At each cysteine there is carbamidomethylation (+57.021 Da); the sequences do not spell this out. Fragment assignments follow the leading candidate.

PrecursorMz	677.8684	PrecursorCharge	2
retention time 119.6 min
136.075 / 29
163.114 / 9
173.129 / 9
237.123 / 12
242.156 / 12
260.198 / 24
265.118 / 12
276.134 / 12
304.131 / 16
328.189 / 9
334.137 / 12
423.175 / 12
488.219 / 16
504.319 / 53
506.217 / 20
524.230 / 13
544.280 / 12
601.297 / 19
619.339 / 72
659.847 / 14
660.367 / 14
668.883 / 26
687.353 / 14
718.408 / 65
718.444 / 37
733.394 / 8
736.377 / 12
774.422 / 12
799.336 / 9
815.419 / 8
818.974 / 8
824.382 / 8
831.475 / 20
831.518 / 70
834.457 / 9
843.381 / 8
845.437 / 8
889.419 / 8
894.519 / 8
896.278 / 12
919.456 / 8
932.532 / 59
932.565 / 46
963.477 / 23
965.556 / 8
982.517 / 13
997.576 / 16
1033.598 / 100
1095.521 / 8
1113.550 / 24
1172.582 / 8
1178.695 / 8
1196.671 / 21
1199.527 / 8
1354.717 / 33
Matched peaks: y2 at 260.20, y4 at 504.32, y5 at 619.34, y6 at 718.41, y8 at 932.53, y9 at 1033.60, y10 at 1196.67, b4 at 423.18, b5 at 524.23, b7 at 736.38, b10 at 1095.52, b3-H2O at 304.13, b5-H2O at 506.22, p at 1354.72, Y immonium at 136.08
Call: ASYTTLVDMIIK
Est. probability: 0.99
Modifications: none | Molecular formula: C61H103N13O19S | Precursor mass error: +0.6 ppm | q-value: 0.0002 | Protein match: Ankyrin repeat-containing (D915_003103, A0A4E0S0V7) | Species: Fasciola hepatica | Observed mass: 1353.722 Da | Residues whose order the peaks leave open: A1-S2, M9-I10, I11-K12

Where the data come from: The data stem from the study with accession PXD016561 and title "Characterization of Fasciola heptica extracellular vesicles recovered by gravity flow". The sample was prepared from Fasciola hepatica. Extracellular vesicles from 5 h adult worm excretory-secretory culture, concentrated by gravity flow dialysis (1000 kDa) and 0.2 µm filtered; in-solution trypsin digestion, C18 stage tip, nanoLC-ESI-MS/MS on Orbitrap Fusion, Mascot/Scaffold search. Sample conditions: material: extracellular vesicles from excretory-secretory products; time: adult stage, 5 h culture; extract: gravity flow dialysis isolation. For digestion, trypsin was used.